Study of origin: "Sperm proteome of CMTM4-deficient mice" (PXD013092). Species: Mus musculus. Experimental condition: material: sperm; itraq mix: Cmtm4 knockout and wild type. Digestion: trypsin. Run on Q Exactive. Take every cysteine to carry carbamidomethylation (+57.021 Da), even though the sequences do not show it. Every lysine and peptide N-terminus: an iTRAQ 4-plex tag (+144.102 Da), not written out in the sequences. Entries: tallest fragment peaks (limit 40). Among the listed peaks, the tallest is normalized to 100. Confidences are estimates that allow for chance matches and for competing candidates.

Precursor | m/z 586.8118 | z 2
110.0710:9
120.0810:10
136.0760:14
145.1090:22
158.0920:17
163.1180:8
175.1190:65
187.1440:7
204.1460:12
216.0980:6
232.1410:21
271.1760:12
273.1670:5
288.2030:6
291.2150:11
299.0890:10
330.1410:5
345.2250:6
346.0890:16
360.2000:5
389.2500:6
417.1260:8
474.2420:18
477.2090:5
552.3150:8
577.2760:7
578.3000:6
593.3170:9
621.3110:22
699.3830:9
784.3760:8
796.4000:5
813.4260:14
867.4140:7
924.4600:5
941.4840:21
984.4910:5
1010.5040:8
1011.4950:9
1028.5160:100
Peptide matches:
  SQNFYTLR [0.99]
Modifications: only the fixed ones; Chemical formula: C50[13C]3H81N14[15N]O15; Cleavages seen: 7 of 7; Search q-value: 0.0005; Neutral mass: 1171.609 Da; Order not shown by the fragments: none
Peaks accounted for:
110.0710:9 <?>
120.0810:10 <Imm-F>
136.0760:14 <Imm-Y>
145.1090:22 <cleaved tag>
158.0920:17 <y1-NH3>
163.1180:8 <?>
175.1190:65 <y1>
187.1440:7 <?>
204.1460:12 <a1>
216.0980:6 <?>
232.1410:21 <b1>
271.1760:12 <y2-NH3>
273.1670:5 <?>
288.2030:6 <y2>
291.2150:11 <?>
299.0890:10 <?>
330.1410:5 <?>
345.2250:6 <?>
346.0890:16 <?>
360.2000:5 <b2>
389.2500:6 <y3>
417.1260:8 <?>
474.2420:18 <b3>
477.2090:5 <?>
552.3150:8 <y4>
577.2760:7 <?>
578.3000:6 <p-NH3++>
593.3170:9 <a4>
621.3110:22 <b4>
699.3830:9 <y5>
784.3760:8 <b5>
796.4000:5 <y6-NH3>
813.4260:14 <y6>
867.4140:7 <b6-H2O>
924.4600:5 <y7-NH3>
941.4840:21 <y7>
984.4910:5 <?>
1010.5040:8 <?>
1011.4950:9 <?>
1028.5160:100 <?>